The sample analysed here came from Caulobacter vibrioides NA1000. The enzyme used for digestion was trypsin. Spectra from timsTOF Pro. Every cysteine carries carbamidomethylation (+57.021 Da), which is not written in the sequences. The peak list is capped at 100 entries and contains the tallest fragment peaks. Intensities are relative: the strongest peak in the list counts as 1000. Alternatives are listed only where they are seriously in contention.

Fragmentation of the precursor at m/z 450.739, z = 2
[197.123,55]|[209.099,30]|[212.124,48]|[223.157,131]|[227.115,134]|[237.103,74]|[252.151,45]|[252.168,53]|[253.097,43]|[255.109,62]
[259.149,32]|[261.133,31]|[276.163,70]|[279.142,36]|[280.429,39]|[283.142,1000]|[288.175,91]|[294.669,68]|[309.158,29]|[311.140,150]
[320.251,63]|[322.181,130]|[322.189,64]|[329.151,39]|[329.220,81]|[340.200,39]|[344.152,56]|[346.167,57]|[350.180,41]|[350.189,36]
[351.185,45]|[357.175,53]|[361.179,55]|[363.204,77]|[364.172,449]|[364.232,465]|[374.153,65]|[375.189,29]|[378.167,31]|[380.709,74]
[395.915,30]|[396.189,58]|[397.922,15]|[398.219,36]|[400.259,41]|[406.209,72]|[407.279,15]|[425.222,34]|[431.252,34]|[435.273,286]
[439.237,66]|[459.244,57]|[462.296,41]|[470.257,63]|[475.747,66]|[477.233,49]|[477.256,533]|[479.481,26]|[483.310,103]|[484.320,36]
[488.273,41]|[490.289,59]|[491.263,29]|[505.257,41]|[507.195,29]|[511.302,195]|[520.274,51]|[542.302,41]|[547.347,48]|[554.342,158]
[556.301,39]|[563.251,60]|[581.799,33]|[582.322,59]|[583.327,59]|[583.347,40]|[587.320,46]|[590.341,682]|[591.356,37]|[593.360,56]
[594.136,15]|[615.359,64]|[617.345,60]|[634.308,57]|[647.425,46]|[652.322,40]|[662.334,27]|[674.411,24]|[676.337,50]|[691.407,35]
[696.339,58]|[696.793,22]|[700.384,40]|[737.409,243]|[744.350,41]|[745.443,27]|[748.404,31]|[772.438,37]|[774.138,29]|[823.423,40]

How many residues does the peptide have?
7 amino acid residues.

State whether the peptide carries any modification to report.
Negative.

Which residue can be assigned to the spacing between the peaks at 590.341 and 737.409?
The step is 147.068; phenylalanine (F) has residue mass 147.068 and matches it.

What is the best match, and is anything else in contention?
1. YFIIHAH - secure

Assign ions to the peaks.
y2 = 227.115 | a2 = 283.142 | b2 = 311.140 | internal-IHA = 322.189 | y3 = 364.172 | internal-IIH = 364.232 | b3-H2O = 406.209 | internal-IIHA = 435.273 | y4-H2O = 459.244 | y4 = 477.256 | internal-FIIH = 511.302 | y5 = 590.341 | y6 = 737.409

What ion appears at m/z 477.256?
m/z 477.256 = y4; the last 4 residues (IHAH), charge 1+.